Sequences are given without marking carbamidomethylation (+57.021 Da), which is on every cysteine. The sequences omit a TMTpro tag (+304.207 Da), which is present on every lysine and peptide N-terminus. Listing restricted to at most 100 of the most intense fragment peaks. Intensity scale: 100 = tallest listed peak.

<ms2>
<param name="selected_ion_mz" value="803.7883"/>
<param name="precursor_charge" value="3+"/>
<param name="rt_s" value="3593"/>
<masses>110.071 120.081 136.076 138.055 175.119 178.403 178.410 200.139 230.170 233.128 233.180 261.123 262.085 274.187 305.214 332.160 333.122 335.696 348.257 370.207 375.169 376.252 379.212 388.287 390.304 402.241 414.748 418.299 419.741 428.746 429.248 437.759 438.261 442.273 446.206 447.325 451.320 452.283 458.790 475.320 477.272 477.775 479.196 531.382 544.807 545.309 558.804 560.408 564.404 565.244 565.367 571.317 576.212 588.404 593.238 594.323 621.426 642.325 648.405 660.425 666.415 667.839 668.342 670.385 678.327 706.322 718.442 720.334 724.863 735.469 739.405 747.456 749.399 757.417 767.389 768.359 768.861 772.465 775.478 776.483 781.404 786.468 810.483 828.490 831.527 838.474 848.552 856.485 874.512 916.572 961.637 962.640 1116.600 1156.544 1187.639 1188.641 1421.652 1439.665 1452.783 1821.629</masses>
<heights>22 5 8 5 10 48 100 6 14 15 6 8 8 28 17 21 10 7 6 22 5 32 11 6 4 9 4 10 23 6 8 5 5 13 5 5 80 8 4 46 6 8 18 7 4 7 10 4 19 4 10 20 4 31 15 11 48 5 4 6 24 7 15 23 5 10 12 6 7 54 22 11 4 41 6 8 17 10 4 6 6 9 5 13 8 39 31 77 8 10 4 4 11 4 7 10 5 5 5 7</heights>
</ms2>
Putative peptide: HEVSVPYAM(ox)NLLNGIK
Chance of being right: 99%
Alternatives: none
Share of listed intensity explained: 56%
Cleavages seen: 15 of 15
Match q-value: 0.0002
Fragment matches:
110.07: imm(H)
136.08: imm(Y)
233.13: internal-PY-CO
261.12: internal-PY
262.09: internal-M(ox)N
305.21: whole tag
332.16: internal-PYA
333.12: internal-AM(ox)N
335.70: b3 2+
370.21: b4-H2O 2+
375.17: internal-M(ox)NL
379.21: b4 2+
419.74: b5-H2O 2+
428.75: b5 2+
442.27: b1
446.21: internal-AM(ox)NL
451.32: y1
477.27: b6 2+
479.20: internal-PYAM(ox)
558.80: b7 2+
564.40: y2
571.32: b2
593.24: internal-PYAM(ox)N
594.32: b8 2+
621.43: y3
667.84: b9 2+
670.39: b3
706.32: internal-PYAM(ox)NL
718.44: y4-NH3
724.86: b10 2+
735.47: y4
739.41: b4-H2O
757.42: b4
781.40: b11 2+
828.49: a5
831.53: y5-NH3
838.47: b5-H2O
848.55: y5
856.49: b5
961.64: y6
962.64: y6 iso1
1116.60: b7
1187.64: b8
1188.64: b8 iso1

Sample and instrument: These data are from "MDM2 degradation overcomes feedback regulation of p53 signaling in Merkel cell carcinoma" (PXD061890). Organism of origin: Homo sapiens. The enzyme used for digestion was trypsin. Run on Orbitrap Fusion Lumos, fragmented with HCD.